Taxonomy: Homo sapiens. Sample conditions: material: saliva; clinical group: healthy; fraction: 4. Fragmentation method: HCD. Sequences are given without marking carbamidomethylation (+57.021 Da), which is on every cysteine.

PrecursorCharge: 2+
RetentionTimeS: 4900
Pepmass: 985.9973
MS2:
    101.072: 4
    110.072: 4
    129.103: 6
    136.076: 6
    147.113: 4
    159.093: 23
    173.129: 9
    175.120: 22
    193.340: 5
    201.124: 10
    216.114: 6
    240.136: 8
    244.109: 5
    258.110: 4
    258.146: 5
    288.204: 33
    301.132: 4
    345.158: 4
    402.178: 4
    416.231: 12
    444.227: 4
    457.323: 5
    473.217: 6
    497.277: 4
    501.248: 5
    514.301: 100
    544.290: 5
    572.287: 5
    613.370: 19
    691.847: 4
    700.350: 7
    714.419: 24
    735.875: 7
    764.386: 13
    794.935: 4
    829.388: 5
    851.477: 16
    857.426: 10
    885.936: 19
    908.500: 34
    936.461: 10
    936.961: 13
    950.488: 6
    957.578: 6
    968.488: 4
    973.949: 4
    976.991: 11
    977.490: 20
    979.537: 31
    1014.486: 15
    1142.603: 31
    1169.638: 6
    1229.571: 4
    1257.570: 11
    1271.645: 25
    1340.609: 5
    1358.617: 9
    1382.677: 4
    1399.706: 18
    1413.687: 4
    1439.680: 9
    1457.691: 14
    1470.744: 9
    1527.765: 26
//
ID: VTGWGAQEYAGHTVPELR (99%)
Modified residues: none
Elemental formula: C88H131N25O27
Calculated monoisotopic mass: 1969.9646 Da
Share of listed intensity explained: 90%
Bonds covered: 16 of 17
Protein match: Transmembrane protease serine 11D (TMPRSS11D, O60235)
Residues: 308-325
Taxon: Homo sapiens
Labelled peaks: y1 (175.120), y2 (288.204), y4 (514.301), y5 (613.370), y6 (714.419), y7 (851.477), y8 (908.500), y9 (979.537), y10 (1142.603), y11 (1271.645), y12 (1399.706), y13 (1470.744), y13^2+ (735.875), y14 (1527.765), y14^2+ (764.386), y15^2+ (857.426), y16^2+ (885.936), y17^2+ (936.461), b2 (201.124), b3 (258.146), b4 (444.227), b5 (501.248), b6 (572.287), b7 (700.350), b8 (829.388), b12 (1257.570), b13 (1358.617), b14 (1457.691), y4-NH3 (497.277), y12-NH3 (1382.677), y12-NH3^2+ (691.847), b3-H2O (240.136), b13-H2O (1340.609), b14-H2O (1439.680), a2 (173.129), a4 (416.231), a6 (544.290), a12 (1229.571), p-H2O^2+ (976.991), p-NH3^2+ (977.490), int(GW-CO) (216.114), int(GW) (244.109), int(QE) (258.110), int(GWG) (301.132), int(TGW) (345.158), int(TGWG) (402.178), imm(Q) (101.072), imm(H) (110.072), imm(Y) (136.076), imm(W) (159.093), y17^2+ 13C (936.961)